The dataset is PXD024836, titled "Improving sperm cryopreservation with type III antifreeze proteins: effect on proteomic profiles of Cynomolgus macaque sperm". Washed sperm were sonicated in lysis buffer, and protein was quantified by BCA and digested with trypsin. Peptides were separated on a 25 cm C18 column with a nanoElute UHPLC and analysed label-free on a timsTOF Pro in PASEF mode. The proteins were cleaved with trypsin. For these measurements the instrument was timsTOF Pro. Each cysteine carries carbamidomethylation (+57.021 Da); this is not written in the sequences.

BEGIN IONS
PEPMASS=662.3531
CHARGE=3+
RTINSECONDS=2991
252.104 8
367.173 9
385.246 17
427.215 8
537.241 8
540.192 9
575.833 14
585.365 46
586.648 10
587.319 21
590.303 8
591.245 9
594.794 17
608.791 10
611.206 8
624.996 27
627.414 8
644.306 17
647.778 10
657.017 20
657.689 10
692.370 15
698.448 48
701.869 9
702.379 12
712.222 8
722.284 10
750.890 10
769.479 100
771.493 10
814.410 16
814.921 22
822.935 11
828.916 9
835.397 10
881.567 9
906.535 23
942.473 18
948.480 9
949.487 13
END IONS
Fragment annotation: 252.104 -> internal NH | 385.246 -> y7^2 | 575.833 -> y10^2 | 585.365 -> y5 | 586.648 -> y15^3 | 608.791 -> b10^2 | 644.306 -> b11^2 | 698.448 -> y6 | 701.869 -> y12^2 | 769.479 -> y7 | 814.410 -> y14-NH3^2 | 822.935 -> y14^2 | 835.397 -> b7 | 906.535 -> y8 | 948.480 -> b8
Top hit: LNIQNHDIMHAIISPLR
Chance of being right: 90%
Precursor mass error: -15.2 ppm; Explained intensity: 53%; Backbone bonds with an ion: 9 of 16; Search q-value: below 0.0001